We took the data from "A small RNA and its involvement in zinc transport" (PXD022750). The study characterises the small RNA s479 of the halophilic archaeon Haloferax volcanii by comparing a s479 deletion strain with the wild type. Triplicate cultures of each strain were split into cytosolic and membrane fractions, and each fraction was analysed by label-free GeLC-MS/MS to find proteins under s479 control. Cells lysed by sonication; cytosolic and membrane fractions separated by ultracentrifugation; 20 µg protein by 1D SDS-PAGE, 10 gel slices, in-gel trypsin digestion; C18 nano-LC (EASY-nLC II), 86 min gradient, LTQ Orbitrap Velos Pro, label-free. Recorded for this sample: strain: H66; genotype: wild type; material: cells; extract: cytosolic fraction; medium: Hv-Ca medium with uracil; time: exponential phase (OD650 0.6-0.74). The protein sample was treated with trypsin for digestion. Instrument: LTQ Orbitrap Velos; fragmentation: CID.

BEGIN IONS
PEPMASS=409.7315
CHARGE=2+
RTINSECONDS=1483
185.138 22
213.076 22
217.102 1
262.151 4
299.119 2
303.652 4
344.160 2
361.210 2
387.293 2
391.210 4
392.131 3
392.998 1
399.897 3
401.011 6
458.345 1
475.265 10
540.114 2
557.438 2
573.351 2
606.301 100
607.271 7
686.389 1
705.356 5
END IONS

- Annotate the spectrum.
  y2 +SR: 262.151
y3 +V: 361.210
y4 +N: 475.265
y5 +M: 606.301
y5²⁺: 303.652
y6 +V: 705.356

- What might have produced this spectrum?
  IVMNVSR (0.99)

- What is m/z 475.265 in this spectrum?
  Peak m/z 475.265 -> y4: the last 4 residues (NVSR), charge 1+.

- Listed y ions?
  y2, y3, y4, y5 and y6.

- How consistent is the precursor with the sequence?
  m/z calculated: 409.7313. Resulting error: +0.5 ppm.

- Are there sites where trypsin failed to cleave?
  None were missed.